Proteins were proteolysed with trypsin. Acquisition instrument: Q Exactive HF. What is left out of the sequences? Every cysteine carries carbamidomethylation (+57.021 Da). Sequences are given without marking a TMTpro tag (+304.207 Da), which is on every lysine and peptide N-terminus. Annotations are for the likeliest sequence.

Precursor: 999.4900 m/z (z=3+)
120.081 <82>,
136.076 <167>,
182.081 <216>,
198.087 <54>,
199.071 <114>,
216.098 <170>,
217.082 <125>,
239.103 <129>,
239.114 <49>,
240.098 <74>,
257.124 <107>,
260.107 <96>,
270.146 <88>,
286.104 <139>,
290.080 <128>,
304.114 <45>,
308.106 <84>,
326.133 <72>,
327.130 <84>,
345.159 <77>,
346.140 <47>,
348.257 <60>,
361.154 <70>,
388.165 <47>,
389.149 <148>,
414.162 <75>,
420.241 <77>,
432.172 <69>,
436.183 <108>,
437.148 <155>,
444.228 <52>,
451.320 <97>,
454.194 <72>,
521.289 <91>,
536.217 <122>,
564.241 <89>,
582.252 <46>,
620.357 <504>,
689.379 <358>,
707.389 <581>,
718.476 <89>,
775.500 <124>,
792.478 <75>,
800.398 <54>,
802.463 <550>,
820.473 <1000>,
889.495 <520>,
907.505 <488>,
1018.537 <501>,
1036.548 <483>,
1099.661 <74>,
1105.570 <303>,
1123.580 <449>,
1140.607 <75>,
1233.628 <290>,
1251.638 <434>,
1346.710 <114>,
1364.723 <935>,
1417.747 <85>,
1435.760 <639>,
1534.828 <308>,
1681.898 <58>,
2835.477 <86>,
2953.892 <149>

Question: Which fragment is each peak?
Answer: 820.473 b5, 1364.723 b10, 1435.760 b11, 707.389 b4, 802.463 b5-18, 889.495 b6-18, 620.357 b3, 1018.537 b7-18, 907.505 b6, 1036.548 b7, 1123.580 b8, 1251.638 b9, 689.379 b4-18, 1534.828 b12, 1105.570 b8-18, 1233.628 b9-18, 182.081 y1, 216.098 internal SQ, 136.076 Imm-Y, 437.148 internal FCE, 389.149 internal CEV, 286.104 internal SES-18, 239.103 y2, 290.080 internal CE, 217.082 internal SE, 536.217 internal VFCE, 1346.710 b10-18, 199.071 internal SE-18, 436.183 y4-18, 257.124 internal QQ, 260.107 internal MQ, 521.289 b2, 564.241 y5-18, 1417.747 b11-18, 308.106 internal FC, 120.081 Imm-F, 420.241 b1, 792.478 a5, 454.194 y4, 326.133 y3, 361.154 internal TMQ, 432.172 internal SESQ, 1681.898 b13, 198.087 internal SQ-18, 388.165 internal MQQ, 582.252 y5, 304.114 internal SES

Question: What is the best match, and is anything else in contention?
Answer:
  DTVSISESQLAVFCEVLTMQQSGY: 99%

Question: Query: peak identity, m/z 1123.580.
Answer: The ion observed at m/z 1123.580 is b8. It represents the first 8 residues (DTVSISES), charge 1+.

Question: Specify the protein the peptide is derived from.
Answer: Receptor-type tyrosine-protein phosphatase zeta (Ptprz1, Q62656), residues 251 to 274.

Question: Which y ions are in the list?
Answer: y1, y2, y3, y4 and y5.